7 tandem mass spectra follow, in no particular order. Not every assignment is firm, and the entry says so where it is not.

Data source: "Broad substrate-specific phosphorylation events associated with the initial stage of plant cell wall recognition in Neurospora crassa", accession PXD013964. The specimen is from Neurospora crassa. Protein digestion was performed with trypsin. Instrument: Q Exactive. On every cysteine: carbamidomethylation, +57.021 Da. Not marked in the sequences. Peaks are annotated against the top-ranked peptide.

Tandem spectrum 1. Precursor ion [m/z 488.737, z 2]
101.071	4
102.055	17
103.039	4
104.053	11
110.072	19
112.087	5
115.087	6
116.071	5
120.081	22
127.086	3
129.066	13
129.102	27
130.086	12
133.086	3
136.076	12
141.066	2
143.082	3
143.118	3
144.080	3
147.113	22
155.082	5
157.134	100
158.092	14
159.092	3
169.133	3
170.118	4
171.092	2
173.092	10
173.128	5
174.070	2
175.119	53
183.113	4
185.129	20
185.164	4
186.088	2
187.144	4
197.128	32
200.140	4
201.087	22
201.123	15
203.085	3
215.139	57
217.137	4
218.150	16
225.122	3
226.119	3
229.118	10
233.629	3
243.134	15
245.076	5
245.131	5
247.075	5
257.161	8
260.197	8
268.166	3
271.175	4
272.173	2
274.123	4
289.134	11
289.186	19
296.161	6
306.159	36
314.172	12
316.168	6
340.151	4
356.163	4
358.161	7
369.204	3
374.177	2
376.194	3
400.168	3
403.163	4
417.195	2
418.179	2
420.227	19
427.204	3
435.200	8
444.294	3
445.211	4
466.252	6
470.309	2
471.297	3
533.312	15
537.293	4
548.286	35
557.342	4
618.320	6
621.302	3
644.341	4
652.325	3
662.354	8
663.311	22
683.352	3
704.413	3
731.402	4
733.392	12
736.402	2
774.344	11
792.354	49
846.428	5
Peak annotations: 175.12 y1 +R, 306.16 y2 +M, 435.20 y3 +E, 548.29 y4 +L, 663.31 y5 +D, 792.35 y6 +E, 185.13 b2 +AI, 314.17 b3 +E, 158.09 y1-NH3, 289.13 y2-NH3, 417.20 y3-H2O, 418.18 y3-NH3, 774.34 y6-H2O, 296.16 b3-H2O, 157.13 a2, 340.15 IED-H2O internal, 356.16 LEM-H2O internal, 358.16 IED internal, 374.18 LEM internal, 102.06 E immonium, 104.05 M immonium, 112.09 R-NH3 immonium
Interpretation: AIEDLEMR, 90%
PTMs: none; Protein: Eukaryotic translation initiation factor 2A (NCU06099, Q7S5I8)

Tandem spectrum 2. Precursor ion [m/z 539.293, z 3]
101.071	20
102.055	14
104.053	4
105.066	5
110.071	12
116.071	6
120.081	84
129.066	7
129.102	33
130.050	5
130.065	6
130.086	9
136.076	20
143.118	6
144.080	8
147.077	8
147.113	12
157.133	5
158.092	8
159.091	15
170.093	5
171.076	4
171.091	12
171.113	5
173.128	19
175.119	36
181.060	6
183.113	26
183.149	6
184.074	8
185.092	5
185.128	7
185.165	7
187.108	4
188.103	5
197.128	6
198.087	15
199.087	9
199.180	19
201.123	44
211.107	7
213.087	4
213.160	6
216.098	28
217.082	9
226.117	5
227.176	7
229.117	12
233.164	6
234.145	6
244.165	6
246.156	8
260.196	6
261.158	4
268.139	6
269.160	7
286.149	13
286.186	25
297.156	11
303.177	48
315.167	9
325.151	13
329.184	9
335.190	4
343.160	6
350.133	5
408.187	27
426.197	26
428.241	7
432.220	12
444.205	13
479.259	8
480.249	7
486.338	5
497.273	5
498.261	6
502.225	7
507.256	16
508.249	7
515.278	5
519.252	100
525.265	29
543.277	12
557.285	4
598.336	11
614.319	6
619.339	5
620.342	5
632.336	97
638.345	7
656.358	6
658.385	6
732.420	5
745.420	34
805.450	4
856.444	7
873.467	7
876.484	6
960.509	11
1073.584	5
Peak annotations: 175.12 y1 +R, 303.18 y2 +Q, 432.22 y3 +E, 519.25 y4 +S, 632.34 y5 +I, 745.42 y6 +I, 960.51 y8 +SQ, 1073.58 y9 +L, 229.12 b2 +EV, 343.16 b3 +N, 444.21 b4 +T, 543.28 b5 +V, 656.36 b6 +L, 158.09 y1-NH3, 286.15 y2-NH3, 502.23 y4-NH3, 614.32 y5-H2O, 856.44 y7-NH3, 428.24 y7-H2O++, 211.11 b2-H2O, 325.15 b3-H2O, 426.20 b4-H2O, 525.27 b5-H2O, 638.35 b6-H2O, 102.06 a1, 201.12 a2, 315.17 a3, 515.28 a5, 185.17 VL-CO internal, 188.10 NT-CO internal, 198.09 NT-H2O internal, 199.18 II-CO internal, 213.16 VL internal, 216.10 NT internal, 217.08 SE internal, 227.18 II internal, 329.18 LSQ internal, 101.07 Q immonium
Interpretation: EVNTVLSQIISEQR, 99%
PTMs: none; Protein: NADPH--cytochrome P450 reductase (cprA, Q7SEI4)

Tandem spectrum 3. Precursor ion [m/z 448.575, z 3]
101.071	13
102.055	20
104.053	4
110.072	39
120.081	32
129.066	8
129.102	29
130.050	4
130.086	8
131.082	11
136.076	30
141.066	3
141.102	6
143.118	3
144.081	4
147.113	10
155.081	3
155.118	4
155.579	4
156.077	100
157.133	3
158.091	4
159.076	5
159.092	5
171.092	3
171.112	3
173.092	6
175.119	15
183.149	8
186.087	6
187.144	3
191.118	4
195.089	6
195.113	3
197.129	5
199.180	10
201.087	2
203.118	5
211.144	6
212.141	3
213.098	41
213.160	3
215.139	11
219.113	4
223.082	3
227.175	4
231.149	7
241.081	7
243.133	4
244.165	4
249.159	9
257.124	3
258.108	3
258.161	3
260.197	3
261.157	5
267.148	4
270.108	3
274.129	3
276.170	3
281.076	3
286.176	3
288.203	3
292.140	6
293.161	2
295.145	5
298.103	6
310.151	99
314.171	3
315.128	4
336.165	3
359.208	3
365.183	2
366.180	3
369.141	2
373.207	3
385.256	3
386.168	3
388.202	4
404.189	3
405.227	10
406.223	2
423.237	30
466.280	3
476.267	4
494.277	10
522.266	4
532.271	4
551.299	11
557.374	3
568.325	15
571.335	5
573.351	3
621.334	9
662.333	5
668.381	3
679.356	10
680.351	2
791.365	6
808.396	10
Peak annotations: 156.08 y1 +H, 213.10 y2 +G, 310.15 y3 +P, 155.58 y3++, 276.17 b2 +KF, 423.24 b3 +F, 494.28 b4 +A, 551.30 b5 +G, 679.36 b6 +Q, 808.40 b7 +E, 195.09 y2-H2O, 292.14 y3-H2O, 258.16 b2-H2O, 405.23 b3-H2O, 203.12 b3-H2O++, 476.27 b4-H2O, 267.15 b5-H2O++, 662.33 b6-NH3, 791.37 b7-NH3, 466.28 a4, 129.07 AG internal, 155.08 PG internal, 158.09 GQ-CO internal, 183.15 LP-CO internal, 186.09 GQ internal, 191.12 FA-CO internal, 199.18 IL-CO internal, 211.14 LP internal, 215.14 EI-CO internal, 219.11 FA internal, 227.18 IL internal, 243.13 EI internal, 257.12 AGQ internal, 258.11 QE internal, 295.15 FF internal, 315.13 GQE internal, 366.18 FFA internal, 386.17 AGQE internal, 101.07 Q immonium, 102.06 E immonium, 110.07 H immonium, 120.08 F immonium
Interpretation: KFFAGQEILPGH, 99%
PTMs: none; Protein: Ferrochelatase (NCU08291, Q7SA94)

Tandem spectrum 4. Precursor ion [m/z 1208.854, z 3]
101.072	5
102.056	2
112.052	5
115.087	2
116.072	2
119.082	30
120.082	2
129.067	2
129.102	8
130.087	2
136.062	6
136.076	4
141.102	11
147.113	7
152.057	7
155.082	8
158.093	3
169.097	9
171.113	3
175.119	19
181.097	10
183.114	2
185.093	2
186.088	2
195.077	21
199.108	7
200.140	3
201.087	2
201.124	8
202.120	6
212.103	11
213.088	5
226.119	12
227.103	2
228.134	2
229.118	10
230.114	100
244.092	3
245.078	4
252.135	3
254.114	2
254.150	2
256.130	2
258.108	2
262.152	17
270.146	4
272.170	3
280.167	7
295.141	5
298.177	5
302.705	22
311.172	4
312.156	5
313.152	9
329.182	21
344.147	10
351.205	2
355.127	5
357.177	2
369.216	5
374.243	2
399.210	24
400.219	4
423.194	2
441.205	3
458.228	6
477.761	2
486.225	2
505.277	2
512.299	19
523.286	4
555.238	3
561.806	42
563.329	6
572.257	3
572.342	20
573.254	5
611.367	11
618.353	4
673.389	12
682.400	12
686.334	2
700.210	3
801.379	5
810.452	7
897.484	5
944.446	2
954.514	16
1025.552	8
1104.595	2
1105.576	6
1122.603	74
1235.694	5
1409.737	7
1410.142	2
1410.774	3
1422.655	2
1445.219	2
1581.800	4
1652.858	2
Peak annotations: 175.12 y1 +R, 262.15 y2 +S, 399.21 y3 +H, 512.30 y4 +I, 611.37 y5 +V, 682.40 y6 +A, 810.45 y7 +Q, 897.48 y8 +S, 954.51 y9 +G, 477.76 y9++, 1025.55 y10 +A, 1122.60 y11 +P, 561.81 y11++, 1235.69 y12 +L, 618.35 y12++, 1409.74 y14 +SS, 1581.80 y16 +GD, 1652.86 y17 +A, 230.11 b2 +TQ, 329.18 b3 +V, 458.23 b4 +E, 573.25 b5 +D, 686.33 b6 +L, 158.09 y1-NH3, 1104.60 y11-H2O, 1105.58 y11-NH3, 212.10 b2-H2O, 213.09 b2-NH3, 311.17 b3-H2O, 312.16 b3-NH3, 441.21 b4-NH3, 555.24 b5-H2O, 202.12 a2, 129.07 AG internal, 141.10 PA-CO internal, 169.10 PA internal, 171.11 AV internal, 183.11 SL-H2O internal, 200.14 QV-CO internal, 201.09 EA internal, 201.12 SL internal, 226.12 PAG internal, 228.13 QV internal, 229.12 VE internal, 244.09 AGD internal, 245.08 ED internal, 258.11 EAG internal, 280.17 SLP-H2O internal, 298.18 SLP internal, 313.15 PAGS internal, 344.15 VED internal, 357.18 QVE internal, 369.22 SLPA internal, 101.07 Q immonium, 102.06 E immonium
Interpretation: TQVEDLDNSS(ph)DDESDIEAGDSSLPAGSQAVIHSR, 35% / TQVEDLDNSSDDES(ph)DIEAGDSSLPAGSQAVIHSR, 30% / TQVEDLDNS(ph)SDDESDIEAGDSSLPAGSQAVIHSR, 30%
The doubt is over which residue is modified.
Protein: Nascent polypeptide-associated complex subunit alpha (npc-1, Q7SI17)

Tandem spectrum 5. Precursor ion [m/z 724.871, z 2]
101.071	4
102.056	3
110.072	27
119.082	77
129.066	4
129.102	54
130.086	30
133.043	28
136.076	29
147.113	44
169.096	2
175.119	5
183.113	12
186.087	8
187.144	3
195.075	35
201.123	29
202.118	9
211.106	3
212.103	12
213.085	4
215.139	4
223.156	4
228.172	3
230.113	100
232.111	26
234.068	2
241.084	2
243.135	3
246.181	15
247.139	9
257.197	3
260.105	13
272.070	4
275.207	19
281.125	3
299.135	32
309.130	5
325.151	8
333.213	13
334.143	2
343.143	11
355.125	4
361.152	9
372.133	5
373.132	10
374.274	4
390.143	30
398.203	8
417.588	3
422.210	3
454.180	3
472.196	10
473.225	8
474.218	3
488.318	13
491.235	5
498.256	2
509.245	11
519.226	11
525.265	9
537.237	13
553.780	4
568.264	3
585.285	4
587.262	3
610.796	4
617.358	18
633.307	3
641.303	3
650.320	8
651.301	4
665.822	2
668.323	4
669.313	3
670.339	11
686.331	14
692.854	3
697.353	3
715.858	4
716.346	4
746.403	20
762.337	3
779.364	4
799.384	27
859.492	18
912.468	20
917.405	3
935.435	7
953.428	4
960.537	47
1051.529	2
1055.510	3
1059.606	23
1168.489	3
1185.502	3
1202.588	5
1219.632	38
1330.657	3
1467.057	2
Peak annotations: 147.11 y1 +K, 275.21 y2 +K, 374.27 y3 +V, 488.32 y4 +N, 617.36 y5 +E, 746.40 y6 +E, 859.49 y7 +L, 960.54 y8 +T, 1059.61 y9 +V, 1219.63 y10 +C, 230.11 b2 +TQ, 390.14 b3 +C, 129.10 y1-H2O, 130.09 y1-NH3, 257.20 y2-H2O, 1330.66 y11-NH3, 212.10 b2-H2O, 213.09 b2-NH3, 372.13 b3-H2O, 202.12 a2, 715.86 parent-H2O++, 343.14 CVT-H2O internal, 355.13 EEN-H2O internal, 361.15 CVT internal, 373.13 EEN internal, 473.23 TLEE internal, 101.07 Q immonium, 102.06 E immonium, 133.04 C(cam) immonium
Interpretation: TQCVTLEENVKK, 99%
PTMs: only the fixed ones; Protein: 3-isopropylmalate dehydratase (leu-2, Q7RZ87)

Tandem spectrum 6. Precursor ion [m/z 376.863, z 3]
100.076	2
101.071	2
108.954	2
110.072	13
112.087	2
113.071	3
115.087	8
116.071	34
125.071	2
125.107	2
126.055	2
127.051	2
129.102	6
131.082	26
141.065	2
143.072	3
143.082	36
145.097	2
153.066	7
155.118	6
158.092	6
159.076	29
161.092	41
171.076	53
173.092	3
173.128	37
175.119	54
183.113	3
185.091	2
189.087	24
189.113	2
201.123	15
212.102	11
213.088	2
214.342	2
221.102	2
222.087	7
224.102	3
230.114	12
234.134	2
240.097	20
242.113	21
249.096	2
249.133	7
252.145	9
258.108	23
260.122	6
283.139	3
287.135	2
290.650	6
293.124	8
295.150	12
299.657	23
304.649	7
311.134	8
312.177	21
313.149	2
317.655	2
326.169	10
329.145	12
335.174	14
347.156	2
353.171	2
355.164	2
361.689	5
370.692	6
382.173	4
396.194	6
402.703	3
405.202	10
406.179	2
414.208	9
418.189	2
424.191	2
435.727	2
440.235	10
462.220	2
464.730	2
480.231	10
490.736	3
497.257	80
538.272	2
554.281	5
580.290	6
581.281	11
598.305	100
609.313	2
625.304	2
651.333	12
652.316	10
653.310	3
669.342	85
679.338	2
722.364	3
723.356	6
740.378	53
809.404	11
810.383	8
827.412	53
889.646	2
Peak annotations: 175.12 y1 +R, 312.18 y2 +H, 440.24 y3 +Q, 497.26 y4 +G, 249.13 y4++, 598.31 y5 +T, 299.66 y5++, 669.34 y6 +A, 335.17 y6++, 740.38 y7 +A, 370.69 y7++, 827.41 y8 +S, 414.21 y8++, 464.73 y9++ +T, 201.12 b2 +IS, 158.09 y1-NH3, 295.15 y2-NH3, 480.23 y4-NH3, 580.29 y5-H2O, 581.28 y5-NH3, 290.65 y5-H2O++, 651.33 y6-H2O, 652.32 y6-NH3, 326.17 y6-H2O++, 722.36 y7-H2O, 723.36 y7-NH3, 361.69 y7-H2O++, 809.40 y8-H2O, 810.38 y8-NH3, 405.20 y8-H2O++, 183.11 b2-H2O, 173.13 a2, 115.09 AA-CO internal, 131.08 SA-CO internal, 141.07 SA-H2O internal, 143.08 AA internal, 145.10 AT-CO internal, 159.08 SA internal, 161.09 ST-CO internal, 171.08 ST-H2O internal, 173.09 AT internal, 189.09 ST internal, 212.10 SAA-H2O internal, 230.11 SAA internal, 242.11 TSA-H2O internal, 260.12 TSA internal, 287.14 TGQ internal, 347.16 STSA internal, 424.19 TGQH internal, 101.07 Q immonium, 110.07 H immonium, 112.09 R-NH3 immonium
Interpretation: ISTSAATGQHR, 99%
PTMs: none; Protein: Woronin body major protein (hex-1, P87252)

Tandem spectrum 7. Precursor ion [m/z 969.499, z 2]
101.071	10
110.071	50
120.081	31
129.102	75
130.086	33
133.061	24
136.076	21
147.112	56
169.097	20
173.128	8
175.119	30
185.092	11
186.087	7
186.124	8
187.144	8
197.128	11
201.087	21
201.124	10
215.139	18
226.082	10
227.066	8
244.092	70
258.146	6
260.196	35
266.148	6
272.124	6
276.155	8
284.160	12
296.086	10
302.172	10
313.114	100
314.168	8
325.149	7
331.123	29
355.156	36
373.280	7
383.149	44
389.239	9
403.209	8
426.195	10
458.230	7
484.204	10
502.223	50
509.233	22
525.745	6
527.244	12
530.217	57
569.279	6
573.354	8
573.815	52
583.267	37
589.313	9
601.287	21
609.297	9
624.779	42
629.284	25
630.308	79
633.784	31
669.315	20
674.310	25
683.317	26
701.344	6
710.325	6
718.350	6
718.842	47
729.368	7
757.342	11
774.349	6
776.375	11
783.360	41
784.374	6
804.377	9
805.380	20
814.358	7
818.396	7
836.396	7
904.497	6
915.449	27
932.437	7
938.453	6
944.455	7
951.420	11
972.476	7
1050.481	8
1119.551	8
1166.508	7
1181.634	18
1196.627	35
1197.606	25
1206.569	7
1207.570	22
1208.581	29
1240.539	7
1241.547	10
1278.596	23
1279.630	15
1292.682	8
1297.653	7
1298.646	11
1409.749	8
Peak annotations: 147.11 y1 +K, 260.20 y2 +I, 373.28 y3 +I, 573.35 y5 +AE, 1181.63 y11, 383.15 b4, 530.22 b5 +F, 629.28 b6 +V, 757.34 b7 +Q, 814.36 b8 +G, 951.42 b9 +H, 1050.48 b10 +V, 525.75 b10++, 583.27 b11++ +D, 633.78 b12++ +T, 683.32 b13++ +V, 718.84 b14++ +A, 783.36 b15++ +E, 129.10 y1-H2O, 130.09 y1-NH3, 1292.68 y12-NH3, 624.78 b12-H2O++, 674.31 b13-H2O++, 710.33 b14-NH3++, 774.35 b15-H2O++, 355.16 a4, 502.22 a5, 601.29 a6, 314.17 AEI internal, 101.07 Q immonium, 110.07 H immonium, 120.08 F immonium
Interpretation: MGGHFVQGHVDTVAEIIK, 99%
PTMs: none; Protein: Riboflavin synthase (rib-5, Q7SD50)